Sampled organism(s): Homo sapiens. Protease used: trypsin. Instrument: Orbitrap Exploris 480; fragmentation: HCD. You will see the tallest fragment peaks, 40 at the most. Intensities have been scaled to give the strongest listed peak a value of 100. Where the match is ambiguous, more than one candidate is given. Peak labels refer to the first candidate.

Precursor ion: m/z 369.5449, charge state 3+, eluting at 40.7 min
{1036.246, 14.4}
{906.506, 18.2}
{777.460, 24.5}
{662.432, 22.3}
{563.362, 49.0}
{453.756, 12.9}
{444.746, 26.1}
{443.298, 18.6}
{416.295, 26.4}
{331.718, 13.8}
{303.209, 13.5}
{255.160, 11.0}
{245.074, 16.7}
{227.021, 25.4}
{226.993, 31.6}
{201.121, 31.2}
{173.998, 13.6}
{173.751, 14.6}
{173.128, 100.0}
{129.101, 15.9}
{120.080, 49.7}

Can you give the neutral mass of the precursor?
A neutral mass of 1105.613 Da follows from (m/z − 1.00728) × 3.

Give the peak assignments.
{"303.209": "y_2", "416.295": "y_3", "563.362": "y_4", "662.432": "y_5", "331.718": "y_5++", "777.460": "y_6", "906.506": "y_7", "453.756": "y_7++", "201.121": "b_2", "129.101": "y_1-H2O", "444.746": "y_7-H2O++", "173.128": "a_2", "245.074": "int(ED)", "120.080": "imm. F"}

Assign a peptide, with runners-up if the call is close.
TVEDVFLRK 99%

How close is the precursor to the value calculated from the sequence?
The theoretical value, m/z 369.5450, yields a relative error of -0.3 ppm.

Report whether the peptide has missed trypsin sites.
The chain stayed uncut after R8, which makes 1.

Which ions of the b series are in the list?
b2.

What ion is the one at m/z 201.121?
For m/z 201.121, the assignment is b_2: the first 2 residues (TV), charge 1+.